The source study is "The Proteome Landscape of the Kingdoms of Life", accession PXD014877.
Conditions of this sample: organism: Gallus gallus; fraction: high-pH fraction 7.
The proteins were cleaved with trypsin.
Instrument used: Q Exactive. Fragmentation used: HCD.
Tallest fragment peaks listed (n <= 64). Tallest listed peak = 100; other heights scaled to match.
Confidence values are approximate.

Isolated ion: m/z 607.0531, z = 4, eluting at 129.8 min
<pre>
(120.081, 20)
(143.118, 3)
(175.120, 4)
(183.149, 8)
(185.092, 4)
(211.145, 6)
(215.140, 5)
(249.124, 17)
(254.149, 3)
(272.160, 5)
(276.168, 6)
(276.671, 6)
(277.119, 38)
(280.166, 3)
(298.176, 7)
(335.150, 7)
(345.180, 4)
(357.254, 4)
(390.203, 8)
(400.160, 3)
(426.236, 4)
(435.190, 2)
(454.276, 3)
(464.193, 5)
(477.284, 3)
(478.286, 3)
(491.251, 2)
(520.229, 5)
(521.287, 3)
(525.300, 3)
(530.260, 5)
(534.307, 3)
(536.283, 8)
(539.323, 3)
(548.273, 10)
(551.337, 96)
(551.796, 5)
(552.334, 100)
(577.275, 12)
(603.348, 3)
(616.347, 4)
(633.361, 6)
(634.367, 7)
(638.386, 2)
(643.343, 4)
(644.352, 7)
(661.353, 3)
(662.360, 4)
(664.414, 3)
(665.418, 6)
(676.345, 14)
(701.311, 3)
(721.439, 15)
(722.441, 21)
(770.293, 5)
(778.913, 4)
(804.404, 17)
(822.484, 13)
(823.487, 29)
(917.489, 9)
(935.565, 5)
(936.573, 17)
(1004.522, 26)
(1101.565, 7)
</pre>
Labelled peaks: -
Interpretation: no peptide assigned